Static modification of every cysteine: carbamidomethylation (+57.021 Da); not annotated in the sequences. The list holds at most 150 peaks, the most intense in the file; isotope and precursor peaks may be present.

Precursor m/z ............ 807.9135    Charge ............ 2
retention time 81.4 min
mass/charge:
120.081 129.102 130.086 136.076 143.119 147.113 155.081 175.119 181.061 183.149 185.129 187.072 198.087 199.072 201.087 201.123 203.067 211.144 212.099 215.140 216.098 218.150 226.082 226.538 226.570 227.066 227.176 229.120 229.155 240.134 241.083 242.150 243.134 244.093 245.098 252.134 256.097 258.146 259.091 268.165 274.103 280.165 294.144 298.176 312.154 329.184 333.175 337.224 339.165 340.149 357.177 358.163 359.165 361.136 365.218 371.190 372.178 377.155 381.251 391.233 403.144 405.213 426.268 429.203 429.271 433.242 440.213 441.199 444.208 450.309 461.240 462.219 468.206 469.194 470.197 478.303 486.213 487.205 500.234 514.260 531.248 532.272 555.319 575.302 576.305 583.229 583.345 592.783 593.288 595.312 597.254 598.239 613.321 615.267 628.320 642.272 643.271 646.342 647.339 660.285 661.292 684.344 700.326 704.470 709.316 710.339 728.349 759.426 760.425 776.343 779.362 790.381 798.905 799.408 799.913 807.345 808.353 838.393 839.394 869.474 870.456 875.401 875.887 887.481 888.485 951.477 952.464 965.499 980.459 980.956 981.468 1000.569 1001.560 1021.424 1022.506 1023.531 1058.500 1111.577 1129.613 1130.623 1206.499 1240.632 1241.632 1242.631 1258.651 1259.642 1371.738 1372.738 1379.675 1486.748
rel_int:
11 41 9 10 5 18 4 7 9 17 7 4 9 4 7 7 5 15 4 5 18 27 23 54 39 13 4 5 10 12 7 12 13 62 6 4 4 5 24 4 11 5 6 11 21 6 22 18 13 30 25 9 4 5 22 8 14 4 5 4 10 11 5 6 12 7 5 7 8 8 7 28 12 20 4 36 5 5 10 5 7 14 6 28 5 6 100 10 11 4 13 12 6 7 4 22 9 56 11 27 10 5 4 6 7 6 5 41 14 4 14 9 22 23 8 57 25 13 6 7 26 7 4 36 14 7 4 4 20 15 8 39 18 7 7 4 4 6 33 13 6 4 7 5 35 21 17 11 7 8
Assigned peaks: y1-H2O at 129.102, y1-NH3 at 130.086, y1 at 147.113, internal IA at 185.129, internal DA at 187.072, y2-NH3 at 201.123, internal IE-CO at 215.140, a2 at 216.098, y2 at 218.150, b2-H2O at 226.082, b2-NH3 at 227.066, internal DI at 229.120, internal EE-H2O at 241.083, internal LQ at 242.150, internal IE at 243.134, b2 at 244.093, b2 iso1 at 245.098, internal EE at 259.091, a3 at 329.184, y3 at 333.175, b3-H2O at 339.165, b3-NH3 at 340.149, b3 at 357.177, internal DIE at 358.163, internal DIE iso1 at 359.165, internal ELQ at 371.190, internal IEE at 372.178, internal LQIA at 426.268, y4-H2O at 444.208, y4 at 462.219, b4-H2O at 468.206, b4-NH3 at 469.194, b4-NH3 iso1 at 470.197, internal DIEE at 487.205, internal EELQ at 500.234, y5 at 575.302, y5 iso1 at 576.305, b5-H2O at 597.254, b5-NH3 at 598.239, b5 at 615.267, y6 at 646.342, b6-H2O at 710.339, b6 at 728.349, y7 at 759.426, y7 iso1 at 760.425, precursor-H2O(2+) at 798.905, precursor-H2O(2+) iso1 at 799.408, precursor-H2O(2+) iso2 at 799.913, b7-H2O at 838.393, b7-H2O iso1 at 839.394, y8-H2O at 869.474, y8-NH3 at 870.456, y8 at 887.481, y8 iso1 at 888.485, b8-H2O at 951.477, b8-NH3 at 952.464, y9 at 1000.569, b9-H2O at 1022.506, y10 at 1129.613, y10 iso1 at 1130.623, y11-H2O at 1240.632, y11-NH3 at 1241.632, y11-NH3 iso1 at 1242.631, y11 at 1258.651, y12 at 1371.738, y12 iso1 at 1372.738, b12-H2O at 1379.675
Sequence: QDIEELQIALEDAK [confident, 99%]
Calculated mass: 1613.8148 Da
Mass error: -1.5 ppm
Explained intensity: 52%
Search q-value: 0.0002
Protein: SLH domain-containing protein (CBS1_07150, A0AAE5XC89)
Organism: Fervidobacterium changbaicum
Neutral mass: 1613.812 Da

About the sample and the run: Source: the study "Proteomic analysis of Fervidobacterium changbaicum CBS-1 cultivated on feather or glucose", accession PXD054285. Taxon: Fervidobacterium changbaicum. The sample: strain: CBS-1; genome: CP026721. Protease: trypsin. Measurements were performed with Orbitrap Exploris 480 as the instrument.